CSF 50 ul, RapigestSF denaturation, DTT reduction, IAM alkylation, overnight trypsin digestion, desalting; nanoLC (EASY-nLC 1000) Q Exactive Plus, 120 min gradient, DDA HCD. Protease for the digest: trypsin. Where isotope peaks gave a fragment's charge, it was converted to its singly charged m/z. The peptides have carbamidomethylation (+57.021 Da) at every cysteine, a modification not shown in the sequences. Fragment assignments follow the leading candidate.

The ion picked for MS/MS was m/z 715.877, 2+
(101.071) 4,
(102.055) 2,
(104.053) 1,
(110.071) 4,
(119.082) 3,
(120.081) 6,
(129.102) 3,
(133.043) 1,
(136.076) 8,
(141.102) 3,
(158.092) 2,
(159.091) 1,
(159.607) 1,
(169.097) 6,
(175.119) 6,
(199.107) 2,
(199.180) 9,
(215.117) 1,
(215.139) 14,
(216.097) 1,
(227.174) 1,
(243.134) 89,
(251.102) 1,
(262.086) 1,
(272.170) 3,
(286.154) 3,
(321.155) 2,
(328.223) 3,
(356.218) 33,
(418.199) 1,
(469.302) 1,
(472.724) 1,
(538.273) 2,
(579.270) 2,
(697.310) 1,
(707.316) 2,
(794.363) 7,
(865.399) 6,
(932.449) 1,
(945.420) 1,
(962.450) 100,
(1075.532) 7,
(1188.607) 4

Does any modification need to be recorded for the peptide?
No reportable modification.

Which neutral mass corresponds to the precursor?
1429.739 Da, i.e. (m/z − 1.00728) × 2.

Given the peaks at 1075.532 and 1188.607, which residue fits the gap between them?
The step is 113.075; leucine or isoleucine (L/I) has residue mass 113.084 and matches it.

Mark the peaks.
101.071 = immonium Q | 102.055 = immonium E | 120.081 = immonium F | 133.043 = immonium C(cam) | 141.102 = int. PA-CO | 158.092 = y1-NH3 | 169.097 = int. PA | 175.119 = y1 | 199.180 = int. II-CO | 215.139 = a2 | 216.097 = int. SQ | 227.174 = int. II | 243.134 = b2 | 272.170 = y2 | 328.223 = a3 | 356.218 = b3 | 469.302 = b4 | 472.724 = y8-H2O^2+ | 538.273 = y9^2+ | 579.270 = y4 | 794.363 = y6 | 865.399 = y7 | 945.420 = y8-NH3 | 962.450 = y8 | 1075.532 = y9 | 1188.607 = y10

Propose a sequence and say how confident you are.
LEIIPASQFCPR 0.99